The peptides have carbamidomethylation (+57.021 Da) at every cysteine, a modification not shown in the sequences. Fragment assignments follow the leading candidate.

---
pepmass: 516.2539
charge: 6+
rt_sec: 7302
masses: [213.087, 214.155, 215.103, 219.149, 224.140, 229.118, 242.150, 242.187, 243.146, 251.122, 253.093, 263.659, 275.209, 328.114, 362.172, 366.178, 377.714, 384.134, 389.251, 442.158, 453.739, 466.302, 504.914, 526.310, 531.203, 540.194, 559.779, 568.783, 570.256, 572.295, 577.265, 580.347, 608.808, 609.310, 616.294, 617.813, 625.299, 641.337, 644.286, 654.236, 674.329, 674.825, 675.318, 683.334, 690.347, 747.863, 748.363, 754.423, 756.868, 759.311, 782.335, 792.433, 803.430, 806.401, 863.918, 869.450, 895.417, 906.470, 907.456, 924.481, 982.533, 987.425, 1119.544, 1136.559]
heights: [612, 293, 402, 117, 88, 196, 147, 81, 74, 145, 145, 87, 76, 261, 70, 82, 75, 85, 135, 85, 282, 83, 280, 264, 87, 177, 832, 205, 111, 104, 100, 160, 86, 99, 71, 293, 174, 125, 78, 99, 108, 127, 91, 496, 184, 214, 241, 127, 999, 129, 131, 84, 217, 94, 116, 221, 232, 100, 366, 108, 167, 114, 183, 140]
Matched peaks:
213.087,internal PD
214.155,a2
215.103,internal VD
224.140,b2-H2O
229.118,internal LD
242.150,b2
242.187,internal LK
243.146,internal KN
253.093,internal DH
263.659,y4^2+
275.209,y2
328.114,internal PDD
362.172,internal DVF
366.178,internal DHL
377.714,y6^2+
384.134,internal MDH
389.251,y3
442.158,internal NPDD
453.739,b8-H2O^2+
466.302,b4-NH3
504.914,y12^3+
526.310,y4
531.203,internal FMDH
540.194,internal PDDPD
559.779,b10-H2O^2+
568.783,b10^2+
580.347,b5-NH3
608.808,y10-H2O^2+
609.310,y10-H2O^2+ iso1
617.813,y10^2+
625.299,b11-H2O^2+
641.337,y5
674.329,y11-H2O^2+
674.825,y11-H2O^2+ iso1
683.334,y11^2+
747.863,y12-H2O^2+
748.363,y12-H2O^2+ iso1
754.423,y6
756.868,y12^2+
792.433,b7-NH3
806.401,y13^2+
863.918,y14^2+
869.450,y7
906.470,b8-H2O
907.456,b8-NH3
924.481,b8
982.533,y8
1119.544,b10-NH3
1136.559,b10
Possible peptides:
- QILKNPDDPDMVDVFMDHLDIDHNKK (99%)
Monoisotopic mass: 3091.4743 Da; Precursor error: +1.8 ppm; Intensity explained: 84%; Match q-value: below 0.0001

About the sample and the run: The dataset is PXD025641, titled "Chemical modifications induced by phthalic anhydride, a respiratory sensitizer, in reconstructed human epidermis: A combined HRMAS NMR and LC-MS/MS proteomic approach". The sample was prepared from Homo sapiens. Recorded for this sample: material: reconstructed human epidermis. The protein sample was treated with trypsin for digestion. Mass spectrometer used: Q Exactive HF.